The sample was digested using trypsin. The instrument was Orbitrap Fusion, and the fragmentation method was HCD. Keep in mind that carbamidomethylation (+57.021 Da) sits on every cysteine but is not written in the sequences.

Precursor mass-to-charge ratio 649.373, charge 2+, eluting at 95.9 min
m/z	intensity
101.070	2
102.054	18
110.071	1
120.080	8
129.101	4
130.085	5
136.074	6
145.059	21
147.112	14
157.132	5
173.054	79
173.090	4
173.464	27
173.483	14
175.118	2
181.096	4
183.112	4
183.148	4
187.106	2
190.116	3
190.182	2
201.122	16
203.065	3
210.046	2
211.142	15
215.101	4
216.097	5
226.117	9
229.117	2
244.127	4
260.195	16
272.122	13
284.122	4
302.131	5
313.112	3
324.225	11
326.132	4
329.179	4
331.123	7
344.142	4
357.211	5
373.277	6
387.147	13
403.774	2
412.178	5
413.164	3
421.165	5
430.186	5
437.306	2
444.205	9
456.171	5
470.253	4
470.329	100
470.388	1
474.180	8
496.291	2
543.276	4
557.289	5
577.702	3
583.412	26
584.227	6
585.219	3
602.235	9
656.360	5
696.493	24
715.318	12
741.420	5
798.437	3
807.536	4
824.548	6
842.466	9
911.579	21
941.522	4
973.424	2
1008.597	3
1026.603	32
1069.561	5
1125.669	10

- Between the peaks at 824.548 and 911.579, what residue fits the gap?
  The match is serine (S): gap 87.031, residue mass 87.032.

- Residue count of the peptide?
  Residue count: 11.

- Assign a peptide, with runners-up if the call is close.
  [+43.0058]-EVDSQLLPLIK [fairly confident, 90%]

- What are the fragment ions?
  imm Q (101.070); imm E (102.054); y(1)-H2O (129.101); y(1)-NH3 (130.085); a(1) (145.059); y(1) (147.112); b(1) (173.054); LP-CO internal (183.148); VD-CO internal (187.106); DS internal (203.065); LP internal (211.142); VD internal (215.101); SQ internal (216.097); a(2) (244.127); y(2) (260.195); b(2) (272.122); VDS-H2O internal (284.122); VDS internal (302.131); DSQ-H2O internal (313.112); LLP internal (324.225); SQL internal (329.179); DSQ internal (331.123); y(3) (373.277); b(3) (387.147); VDSQ internal (430.186); LLPL internal (437.306); DSQL internal (444.205); b(4)-H2O (456.171); y(4) (470.329); b(4) (474.180); y(5) (583.412); b(5)-H2O (584.227); b(5) (602.235); y(6) (696.493); b(6) (715.318); y(7)-NH3 (807.536); y(7) (824.548); y(8) (911.579); y(9)-H2O (1008.597); y(9) (1026.603); y(10) (1125.669)

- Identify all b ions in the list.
  b1, b2, b3, b4, b5 and b6.

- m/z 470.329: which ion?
  The ion at m/z 470.329 is y(4), corresponding to the last 4 residues (PLIK), charge 1+.

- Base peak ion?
  m/z 470.329 represents y(4), namely the last 4 residues (PLIK), charge 1+.

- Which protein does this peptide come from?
  Large ribosomal subunit protein eL6 (ROHU_016959, A0A498NHY4), residues 613 to 623; it is shared, with other genes numbering 1.